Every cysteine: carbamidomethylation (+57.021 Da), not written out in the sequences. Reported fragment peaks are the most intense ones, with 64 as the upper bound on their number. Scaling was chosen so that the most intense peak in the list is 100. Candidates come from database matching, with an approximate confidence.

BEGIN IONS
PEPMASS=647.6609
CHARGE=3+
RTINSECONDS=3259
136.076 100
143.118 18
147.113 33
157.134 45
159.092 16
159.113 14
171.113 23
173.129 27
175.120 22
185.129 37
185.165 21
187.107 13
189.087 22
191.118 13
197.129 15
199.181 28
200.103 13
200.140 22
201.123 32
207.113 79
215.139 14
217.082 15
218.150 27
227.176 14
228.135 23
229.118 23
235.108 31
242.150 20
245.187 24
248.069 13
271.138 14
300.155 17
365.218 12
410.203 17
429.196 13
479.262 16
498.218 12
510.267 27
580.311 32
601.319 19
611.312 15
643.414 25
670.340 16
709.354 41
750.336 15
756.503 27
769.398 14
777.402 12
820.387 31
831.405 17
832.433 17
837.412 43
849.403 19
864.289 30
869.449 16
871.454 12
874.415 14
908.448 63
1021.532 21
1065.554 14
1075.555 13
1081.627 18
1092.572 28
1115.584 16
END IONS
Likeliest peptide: AYSVEEAVALAQETNFAK
Confidence in the match: 99%
Modified residues: none
Formula: C86H133N21O30
Monoisotopic mass: 1939.9527 Da
Mass error: +4.2 ppm
Matched intensity: 59%
Cleavages seen: 12 of 17
Annotated peaks: 147.113 y1; 218.150 y2; 365.218 y3; 479.262 y4; 580.311 y5; 709.354 y6; 837.412 y7; 908.448 y8; 1021.532 y9; 1092.572 y10; 235.108 b2; 750.336 b7; 849.403 b8; 200.140 y2-H2O; 201.123 y2-NH3; 820.387 y7-NH3; 410.203 y7-H2O^2; 207.113 a2; 143.118 int(AV-CO); 157.134 int(AL-CO); 159.113 int(SV-CO); 171.113 int(AV); 185.129 int(AL); 187.107 int(SV); 200.103 int(AQ); 229.118 int(VE); 242.150 int(AVA); 300.155 int(EAV); 429.196 int(VEEA); 136.076 immonium Y

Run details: Proteins were proteolysed with trypsin.